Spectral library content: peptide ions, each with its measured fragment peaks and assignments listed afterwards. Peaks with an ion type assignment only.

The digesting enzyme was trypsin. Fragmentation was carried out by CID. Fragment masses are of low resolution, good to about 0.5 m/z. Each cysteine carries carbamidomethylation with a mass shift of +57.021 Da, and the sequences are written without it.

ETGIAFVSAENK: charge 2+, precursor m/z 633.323
261.18	5	y2
383.17	21	b4-H2O
390.28	4	y3
401.23	9	b4
454.18	60	b5-H2O
461.26	13	y4
472.35	15	b5
548.21	66	y5
549.21	7	y5 M+1
647.31	55	y6
648.29	5	y6 M+1
700.35	26	b7-H2O
718.40	9	b7
794.38	77	y7
795.42	10	y7 M+1
805.44	7	b8
865.43	100	y8
866.42	12	y8 M+1
876.40	4	b9
1035.51	13	y10
ID confidence: 99%

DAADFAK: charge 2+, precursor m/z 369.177
147.13	3	y1
159.07	19	a2
187.05	27	b2
200.13	2	y2-H2O
201.11	2	y2-NH3
218.21	3	y2
240.11	6	b3-H2O
480.29	32	y4
481.32	3	y4 M+1
551.31	100	y5
552.34	8	y5 M+1
573.28	2	b6-H2O
ID confidence: 99%

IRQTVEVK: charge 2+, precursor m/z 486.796
147.09	5	y1
228.19	4	y2-H2O
246.20	22	y2
253.22	2	b2-NH3
357.28	7	y3-H2O
598.36	11	b5
599.30	2	b5 M+1
699.41	3	a6
727.43	100	b6
728.43	31	b6 M+1
798.53	3	a7
826.50	31	b7
827.51	12	b7 M+1
ID confidence: 99%